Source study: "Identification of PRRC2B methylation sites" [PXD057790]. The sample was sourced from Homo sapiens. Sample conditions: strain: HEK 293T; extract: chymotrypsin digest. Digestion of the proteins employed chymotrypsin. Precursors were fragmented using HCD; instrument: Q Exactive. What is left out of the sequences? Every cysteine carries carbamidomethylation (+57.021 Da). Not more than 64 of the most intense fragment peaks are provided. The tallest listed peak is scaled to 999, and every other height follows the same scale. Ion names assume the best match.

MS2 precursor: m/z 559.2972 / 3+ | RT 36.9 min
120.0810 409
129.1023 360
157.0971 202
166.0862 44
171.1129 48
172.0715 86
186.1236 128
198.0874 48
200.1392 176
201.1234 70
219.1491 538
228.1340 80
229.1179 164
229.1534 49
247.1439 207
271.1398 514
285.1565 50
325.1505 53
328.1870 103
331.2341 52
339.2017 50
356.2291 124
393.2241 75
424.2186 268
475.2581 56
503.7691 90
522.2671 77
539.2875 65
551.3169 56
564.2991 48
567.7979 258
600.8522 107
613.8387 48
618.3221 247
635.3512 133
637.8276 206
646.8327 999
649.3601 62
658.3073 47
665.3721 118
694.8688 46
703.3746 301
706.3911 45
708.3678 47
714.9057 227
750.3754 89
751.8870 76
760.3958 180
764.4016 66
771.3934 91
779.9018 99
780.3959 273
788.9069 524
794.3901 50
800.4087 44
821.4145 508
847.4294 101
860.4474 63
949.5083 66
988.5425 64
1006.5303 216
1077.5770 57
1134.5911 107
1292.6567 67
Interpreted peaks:
m/z 120.08: imm F
m/z 129.10: a2
m/z 157.10: b2
m/z 166.09: y1
m/z 171.11: int(LG)
m/z 172.07: int(GN)
m/z 186.12: int(GK)
m/z 200.14: int(NL-CO)
m/z 228.13: int(NL)
m/z 271.14: b3
m/z 285.16: int(GNL)
m/z 393.22: y3
m/z 424.22: b5-NH3
m/z 475.26: y8^2
m/z 503.77: y9^2
m/z 522.27: y4
m/z 539.29: y10^2
m/z 567.80: y11^2
m/z 618.32: y12^2
m/z 635.35: y5
m/z 637.83: y13-H2O^2
m/z 646.83: y13^2
m/z 703.37: y14^2
m/z 751.89: y15-NH3^2
m/z 760.40: y15^2
m/z 779.90: y16-H2O^2
m/z 780.40: y16-NH3^2
m/z 788.91: y16^2
m/z 821.41: y7
m/z 949.51: y8
m/z 1006.53: y9
m/z 1077.58: y10
m/z 1134.59: y11
m/z 1292.66: y13
Candidate peptides:
1. VGNLGTGAGKGELERAF (0.99)
Elemental formula: C72H118N22O24
Theoretical neutral mass: 1674.8689 Da
Taxon: Homo sapiens
Precursor neutral mass: 1674.870 Da
Residues whose order the peaks leave open: G11-E12, R15-A16